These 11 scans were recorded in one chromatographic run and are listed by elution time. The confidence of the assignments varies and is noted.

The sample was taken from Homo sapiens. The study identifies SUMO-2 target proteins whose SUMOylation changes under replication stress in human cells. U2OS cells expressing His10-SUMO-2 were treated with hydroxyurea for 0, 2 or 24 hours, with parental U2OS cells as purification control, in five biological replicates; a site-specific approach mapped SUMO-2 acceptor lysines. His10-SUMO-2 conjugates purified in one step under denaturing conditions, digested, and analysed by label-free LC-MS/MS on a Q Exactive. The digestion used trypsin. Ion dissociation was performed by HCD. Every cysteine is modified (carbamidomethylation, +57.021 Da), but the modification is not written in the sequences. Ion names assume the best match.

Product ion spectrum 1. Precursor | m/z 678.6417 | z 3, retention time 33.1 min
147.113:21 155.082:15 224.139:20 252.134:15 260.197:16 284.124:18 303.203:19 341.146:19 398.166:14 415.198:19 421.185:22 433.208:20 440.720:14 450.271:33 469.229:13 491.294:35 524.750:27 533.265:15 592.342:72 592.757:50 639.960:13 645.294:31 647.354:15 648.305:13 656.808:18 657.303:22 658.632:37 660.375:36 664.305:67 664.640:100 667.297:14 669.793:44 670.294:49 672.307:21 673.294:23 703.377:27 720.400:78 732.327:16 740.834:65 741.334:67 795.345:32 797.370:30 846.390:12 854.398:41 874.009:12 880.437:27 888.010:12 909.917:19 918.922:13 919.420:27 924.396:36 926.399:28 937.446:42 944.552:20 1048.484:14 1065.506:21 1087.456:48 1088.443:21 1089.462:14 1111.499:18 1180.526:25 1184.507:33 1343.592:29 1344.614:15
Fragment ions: 147.113 [y1+] | 341.146 [PEN internal] | 440.720 [y7++] | 469.229 [y8++] | 491.294 [y4+] | 524.750 [y9-NH3++] | 533.265 [y9++] | 592.342 [y5+] | 672.307 [y11++] | 673.294 [b6-H2O+] | 703.377 [y6-NH3+] | 720.400 [y6+] | 732.327 [y12-NH3++] | 740.834 [y12++] | 741.334 [y12++ 13C] | 797.370 [y13++] | 854.398 [y14++] | 880.437 [y7+] | 909.917 [y15-H2O++] | 918.922 [y15++] | 919.420 [y15++ 13C] | 937.446 [y8+] | 1048.484 [y9-NH3+] | 1065.506 [y9+] | 1180.526 [y10+] | 1343.592 [y11+]
Likeliest peptide: [Carbamyl]-GPENLHYDQGCQTSRTK
ID confidence: 99%
Precursor error: +0.6 ppm | Explained intensity: 44% | Protein match: Zinc finger MYM-type protein 2 (ZMYM2, Q9UBW7) | Protein positions: 813-829

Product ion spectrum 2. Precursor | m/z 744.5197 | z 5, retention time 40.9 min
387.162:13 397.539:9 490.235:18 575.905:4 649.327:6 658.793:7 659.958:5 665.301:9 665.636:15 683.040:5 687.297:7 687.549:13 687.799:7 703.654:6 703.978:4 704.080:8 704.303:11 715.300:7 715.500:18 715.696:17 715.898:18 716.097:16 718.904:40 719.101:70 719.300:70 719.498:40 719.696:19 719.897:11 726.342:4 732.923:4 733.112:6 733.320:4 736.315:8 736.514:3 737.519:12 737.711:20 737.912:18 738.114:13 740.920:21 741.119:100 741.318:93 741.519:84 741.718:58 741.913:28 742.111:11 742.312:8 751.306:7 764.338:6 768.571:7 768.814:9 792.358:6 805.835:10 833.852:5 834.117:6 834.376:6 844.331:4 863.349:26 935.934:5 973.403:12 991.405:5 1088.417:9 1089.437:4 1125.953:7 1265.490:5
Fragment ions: 387.162 [b3+] | 397.539 [y10+++] | 490.235 [y12+++] | 575.905 [b13+++] | 649.327 [y6+] | 665.301 [y16+++] | 665.636 [y16+++ 13C] | 726.342 [y12-NH3++] | 740.920 [p-H2O^5] | 741.119 [p-NH3^5] | 741.318 [p-NH3^5 13C] | 741.519 [p-NH3^5 13C2] | 741.718 [p-NH3^5 13C3] | 792.358 [y13++] | 805.835 [b12++] | 863.349 [b13++] | 973.403 [b7+] | 991.405 [b15-NH3++] | 1125.953 [b17++]
Likeliest peptide: RDDFFYEDRNHDDWSHDYDNRRDSSRDGK
ID confidence: 90%
Precursor error: +0.5 ppm | Explained intensity: 45% | Protein match: RNA-binding protein 7 (RBM7, Q9Y580) | Protein positions: 232-260

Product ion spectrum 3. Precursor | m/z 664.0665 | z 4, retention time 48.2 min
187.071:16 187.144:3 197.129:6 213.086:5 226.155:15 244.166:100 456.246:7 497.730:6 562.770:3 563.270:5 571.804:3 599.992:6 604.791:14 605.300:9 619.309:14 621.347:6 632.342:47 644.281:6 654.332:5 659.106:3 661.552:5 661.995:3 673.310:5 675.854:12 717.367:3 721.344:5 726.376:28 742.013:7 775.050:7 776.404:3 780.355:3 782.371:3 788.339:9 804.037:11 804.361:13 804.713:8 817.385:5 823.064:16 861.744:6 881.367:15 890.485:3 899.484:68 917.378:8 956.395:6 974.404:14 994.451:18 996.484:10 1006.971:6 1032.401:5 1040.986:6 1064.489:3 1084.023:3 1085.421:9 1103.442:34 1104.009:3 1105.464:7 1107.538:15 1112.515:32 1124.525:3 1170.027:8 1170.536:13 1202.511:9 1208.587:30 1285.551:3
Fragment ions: 187.071 [b2+] | 226.155 [y2-H2O+] | 244.166 [y2+] | 456.246 [y4+] | 562.770 [y10++] | 619.309 [y11++] | 673.310 [b6+] | 675.854 [y12++] | 717.367 [y13-H2O++] | 726.376 [y13++] | 775.050 [y20+++] | 804.037 [b22+++] | 823.064 [y22+++] | 956.395 [b9-H2O+] | 974.404 [b9+] | 1085.421 [b10-H2O+] | 1103.442 [b10+] | 1124.525 [y10+] | 1202.511 [b11+] | 1285.551 [b12-H2O+]
Likeliest peptide: ADGSWREGDEVTLICSARGHPDPK
ID confidence: 90%
Precursor error: +0.7 ppm | Explained intensity: 41% | Protein match: Basal cell adhesion molecule (BCAM, P50895) | Protein positions: 459-482

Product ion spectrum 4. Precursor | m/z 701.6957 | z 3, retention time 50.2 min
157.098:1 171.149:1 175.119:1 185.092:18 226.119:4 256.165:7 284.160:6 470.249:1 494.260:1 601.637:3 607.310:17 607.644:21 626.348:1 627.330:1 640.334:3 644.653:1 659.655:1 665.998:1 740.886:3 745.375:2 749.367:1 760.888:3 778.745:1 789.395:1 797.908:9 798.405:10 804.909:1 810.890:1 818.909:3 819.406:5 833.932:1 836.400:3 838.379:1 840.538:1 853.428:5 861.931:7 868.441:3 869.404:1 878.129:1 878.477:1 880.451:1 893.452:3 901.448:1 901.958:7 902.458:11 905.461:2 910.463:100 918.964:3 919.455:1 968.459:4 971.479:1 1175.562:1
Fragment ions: 157.098 [a2+] | 175.119 [y1+] | 185.092 [b2+] | 226.119 [PQ internal] | 256.165 [a3+] | 284.160 [b3+] | 470.249 [y4+] | 607.310 [y15+++] | 607.644 [y15+++ 13C] | 626.348 [y5+] | 627.330 [y10++] | 640.334 [y16+++] | 740.886 [y12++] | 789.395 [y13-NH3++] | 797.908 [y13++] | 798.405 [y13++ 13C] | 853.428 [y14-NH3++] | 861.931 [y14++] | 901.448 [y15-H2O++] | 901.958 [y15-NH3++] | 902.458 [y15-NH3++ 13C] | 910.463 [y15++]
Likeliest peptide: [Acetyl]-AAVPQNNLQEQLERHSAR
ID confidence: 99%
Precursor error: +1.7 ppm | Explained intensity: 81% | Protein match: RecQ-like DNA helicase BLM (BLM, P54132) | Protein positions: 2-19

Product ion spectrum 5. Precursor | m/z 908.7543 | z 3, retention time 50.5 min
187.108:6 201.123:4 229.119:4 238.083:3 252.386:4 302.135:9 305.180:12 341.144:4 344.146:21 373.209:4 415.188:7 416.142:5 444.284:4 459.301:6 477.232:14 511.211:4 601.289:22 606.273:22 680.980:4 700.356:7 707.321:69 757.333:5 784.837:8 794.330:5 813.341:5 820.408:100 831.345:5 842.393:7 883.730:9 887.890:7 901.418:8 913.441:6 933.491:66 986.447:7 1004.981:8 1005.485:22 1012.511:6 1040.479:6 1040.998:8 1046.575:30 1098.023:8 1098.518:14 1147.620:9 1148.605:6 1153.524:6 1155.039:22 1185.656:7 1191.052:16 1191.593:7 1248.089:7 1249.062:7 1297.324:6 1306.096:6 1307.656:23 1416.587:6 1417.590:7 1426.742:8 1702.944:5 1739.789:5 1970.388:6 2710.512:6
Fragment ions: 201.123 [a2+] | 229.119 [b2+] | 305.180 [y3+] | 344.146 [b3+] | 415.188 [b4+] | 416.142 [DDAN internal] | 477.232 [y5+] | 511.211 [b5-H2O+] | 606.273 [y6+] | 707.321 [y7+] | 820.408 [y8+] | 933.491 [y9+] | 1005.485 [y19++] | 1040.998 [y20++] | 1046.575 [y10+] | 1098.518 [y21++] | 1147.620 [y11+] | 1191.052 [y23++] | 1307.656 [y12+] | 1417.590 [b14+] | 1739.789 [y16+]
Likeliest peptide: LDDANDAGGRN[Deamidated]STECTLILTEGDSAK
ID confidence: 50%
Alternative assignments: LDDANDAGGRNSTECTLILTEGDSAK via the M+1 peak, probability 35%
Protein match: DNA topoisomerase 2-alpha (TOP2A, P11388) | Protein positions: 441-466

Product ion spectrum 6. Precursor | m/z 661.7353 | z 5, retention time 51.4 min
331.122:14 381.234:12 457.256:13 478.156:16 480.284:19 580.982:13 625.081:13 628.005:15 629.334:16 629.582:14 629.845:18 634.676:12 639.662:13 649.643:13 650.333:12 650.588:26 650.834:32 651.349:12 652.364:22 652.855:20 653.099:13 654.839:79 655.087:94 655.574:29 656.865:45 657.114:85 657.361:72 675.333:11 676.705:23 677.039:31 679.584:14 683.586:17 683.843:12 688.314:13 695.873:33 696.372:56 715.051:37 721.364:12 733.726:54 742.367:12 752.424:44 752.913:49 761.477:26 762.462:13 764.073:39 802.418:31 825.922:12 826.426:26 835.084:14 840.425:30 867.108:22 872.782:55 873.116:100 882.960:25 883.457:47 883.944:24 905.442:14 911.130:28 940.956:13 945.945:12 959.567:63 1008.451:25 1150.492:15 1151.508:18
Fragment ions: 676.705 [y18+++] | 677.039 [y18+++ 13C] | 688.314 [b7+] | 715.051 [y19+++] | 764.073 [y20+++] | 802.418 [y21+++] | 840.425 [y22+++] | 872.782 [y23+++] | 873.116 [y23+++ 13C] | 911.130 [y24+++]
Likeliest peptide: VGDTSLDPNDFDFTVTGRGSPSRREQKPPK via the M+1 peak
ID confidence: 60%

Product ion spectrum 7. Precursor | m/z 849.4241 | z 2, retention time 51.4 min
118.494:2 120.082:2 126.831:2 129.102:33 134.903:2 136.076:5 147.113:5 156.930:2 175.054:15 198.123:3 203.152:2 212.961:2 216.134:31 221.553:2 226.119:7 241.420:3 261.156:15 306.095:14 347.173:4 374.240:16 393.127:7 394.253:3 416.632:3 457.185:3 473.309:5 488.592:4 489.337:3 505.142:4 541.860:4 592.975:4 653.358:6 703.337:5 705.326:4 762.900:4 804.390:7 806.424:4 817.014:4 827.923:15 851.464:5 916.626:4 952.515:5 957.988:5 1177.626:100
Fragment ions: 129.102 [y1-H2O+] | 136.076 [imm Y] | 147.113 [y1+] | 175.054 [b1+] | 198.123 [PQ-CO internal] | 216.134 [SK internal] | 226.119 [PQ internal] | 261.156 [y2+] | 306.095 [b2+] | 347.173 [MSK internal] | 374.240 [y3+] | 393.127 [b3+] | 473.309 [y4+] | 653.358 [y12++] | 851.464 [y8+] | 952.515 [y9+] | 1177.626 [y11+]
Likeliest peptide: [Carbamyl]-MMSKPQTSGAYVLNK
ID confidence: 99%
Precursor error: +3.5 ppm | Explained intensity: 74% | Protein match: RNA-binding protein 27 (RBM27, Q9P2N5) | Protein positions: 731-745

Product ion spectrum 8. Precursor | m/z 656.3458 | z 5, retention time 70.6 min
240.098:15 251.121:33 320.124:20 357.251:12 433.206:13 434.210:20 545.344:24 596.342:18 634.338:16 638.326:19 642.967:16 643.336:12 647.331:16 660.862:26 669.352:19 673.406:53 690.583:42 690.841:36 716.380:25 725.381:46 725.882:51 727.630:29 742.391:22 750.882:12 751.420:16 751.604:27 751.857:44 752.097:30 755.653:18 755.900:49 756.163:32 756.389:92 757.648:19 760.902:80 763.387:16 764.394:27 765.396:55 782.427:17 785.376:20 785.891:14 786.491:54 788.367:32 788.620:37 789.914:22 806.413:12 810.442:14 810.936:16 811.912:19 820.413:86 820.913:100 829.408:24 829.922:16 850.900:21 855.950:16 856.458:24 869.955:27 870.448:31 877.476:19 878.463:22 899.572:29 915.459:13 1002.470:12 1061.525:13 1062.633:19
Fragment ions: 240.098 [b2-H2O+] | 545.344 [y4+] | 596.342 [y9++] | 638.326 [b5-H2O+] | 643.336 [b10-H2O++] | 660.862 [y10++] | 673.406 [y5+] | 716.380 [y11-H2O++] | 725.381 [y11++] | 725.882 [y11++ 13C] | 751.420 [b6-H2O+] | 756.389 [b12-H2O++] | 760.902 [y12++] | 765.396 [b12++] | 786.491 [y6+] | 810.442 [y13++] | 820.413 [b13-H2O++] | 820.913 [b13-NH3++] | 829.408 [b13++] | 869.955 [b14-H2O++] | 870.448 [b14-NH3++] | 899.572 [y7+] | 915.459 [b7-NH3+] | 1062.633 [y8+]
Likeliest peptide: EQLERLYNRTPEQVAEEEYLLQELRK via the M+1 peak
ID confidence: 85%
Explained intensity: 51% | Protein match: DNA methyltransferase 1-associated protein 1 (DMAP1, Q9NPF5) | Protein positions: 228-253

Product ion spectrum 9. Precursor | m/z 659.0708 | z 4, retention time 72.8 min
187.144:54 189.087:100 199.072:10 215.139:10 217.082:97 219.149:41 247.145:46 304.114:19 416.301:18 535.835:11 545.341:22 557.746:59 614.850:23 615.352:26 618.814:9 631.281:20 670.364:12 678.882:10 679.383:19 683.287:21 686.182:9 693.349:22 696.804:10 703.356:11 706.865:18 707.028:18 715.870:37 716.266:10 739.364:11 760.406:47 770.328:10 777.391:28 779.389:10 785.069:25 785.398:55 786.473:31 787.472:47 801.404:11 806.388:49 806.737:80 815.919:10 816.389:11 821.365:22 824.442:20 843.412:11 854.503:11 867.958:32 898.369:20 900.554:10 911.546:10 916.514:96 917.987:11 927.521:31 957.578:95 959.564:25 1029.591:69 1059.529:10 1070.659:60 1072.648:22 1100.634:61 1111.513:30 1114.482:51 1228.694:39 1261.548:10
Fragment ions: 189.087 [a2+] | 199.072 [b2-H2O+] | 217.082 [b2+] | 304.114 [b3+] | 416.301 [y3+] | 545.341 [y4+] | 614.850 [y10++] | 615.352 [y10++ 13C] | 670.364 [y11-NH3++] | 678.882 [y11++] | 683.287 [PDHM[Oxidation]VS internal] | 760.406 [y12++] | 777.391 [y19+++] | 787.472 [y6+] | 806.388 [y20+++] | 815.919 [y13-NH3++] | 824.442 [y13++] | 867.958 [y14++] | 916.514 [y7+] | 1029.591 [y8+] | 1059.529 [y17++] | 1100.634 [y9+] | 1228.694 [y10+]
Likeliest peptide: SESPDHM[Oxidation]VSQYQQALEEIERLK
ID confidence: 99%
Precursor error: +3.9 ppm | Explained intensity: 45% | Protein match: MORC family CW-type zinc finger protein 3 (MORC3, Q14149) | Protein positions: 763-784

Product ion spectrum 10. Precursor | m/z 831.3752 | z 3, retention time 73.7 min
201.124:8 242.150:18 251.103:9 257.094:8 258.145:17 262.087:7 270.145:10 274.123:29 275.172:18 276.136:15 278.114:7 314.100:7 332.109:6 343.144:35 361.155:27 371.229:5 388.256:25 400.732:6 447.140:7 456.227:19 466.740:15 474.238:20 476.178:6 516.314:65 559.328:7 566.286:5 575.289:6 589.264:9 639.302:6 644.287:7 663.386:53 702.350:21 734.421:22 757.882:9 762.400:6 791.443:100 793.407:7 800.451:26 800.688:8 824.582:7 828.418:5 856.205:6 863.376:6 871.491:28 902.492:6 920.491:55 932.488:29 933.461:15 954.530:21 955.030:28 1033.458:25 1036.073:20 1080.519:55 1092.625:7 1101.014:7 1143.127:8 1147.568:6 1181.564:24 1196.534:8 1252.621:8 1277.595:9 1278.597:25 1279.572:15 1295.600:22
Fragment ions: 201.124 [SL internal] | 242.150 [LQ internal] | 258.145 [y2-NH3+] | 262.087 [TC internal] | 274.123 [b2+] | 275.172 [y2+] | 276.136 [GAF internal] | 278.114 [YN internal] | 314.100 [DSE-H2O internal] | 332.109 [DSE internal] | 343.144 [b3-H2O+] | 361.155 [b3+] | 371.229 [y3-NH3+] | 388.256 [y3+] | 447.140 [DSED internal] | 456.227 [b4-H2O+] | 474.238 [b4+] | 516.314 [y5+] | 639.302 [y12-H2O++] | 663.386 [y6+] | 702.350 [b6+] | 734.421 [y7+] | 791.443 [y8+] | 920.491 [y9+] | 1033.458 [b9+] | 1080.519 [y10+] | 1181.564 [y11+] | 1277.595 [y12-H2O+] | 1278.597 [y12-H2O+ 13C] | 1295.600 [y12+]
Likeliest peptide: LCSLLDSEDYNTCEGAFGALQK via the M+1 peak
ID confidence: 90%
Explained intensity: 67% | Protein match: Transportin-1 (TNPO1, Q92973) | Protein positions: 141-162

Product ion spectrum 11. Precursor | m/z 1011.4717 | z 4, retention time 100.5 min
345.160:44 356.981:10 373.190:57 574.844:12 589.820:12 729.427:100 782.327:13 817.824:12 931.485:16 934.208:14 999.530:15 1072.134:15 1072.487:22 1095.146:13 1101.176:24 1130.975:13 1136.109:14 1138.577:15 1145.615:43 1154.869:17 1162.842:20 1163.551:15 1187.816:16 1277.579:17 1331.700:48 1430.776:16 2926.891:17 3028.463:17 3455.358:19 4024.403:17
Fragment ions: 345.160 [CLA internal] | 373.190 [b3+] | 729.427 [y6+] | 931.485 [y8+] | 1145.615 [y10+] | 1331.700 [y11+] | 1430.776 [y12+]
Likeliest peptide: IVCLAWSPDNEHFASGGMDMMVYVWTLSDPETRVK via the M+1 peak
ID confidence: 45%
Alternative assignments: IVCLAWSPDN[Deamidated]EHFASGGMDMMVYVWTLSDPETRVK, probability 15%
Either deamidation, or the instrument picked a heavier isotope.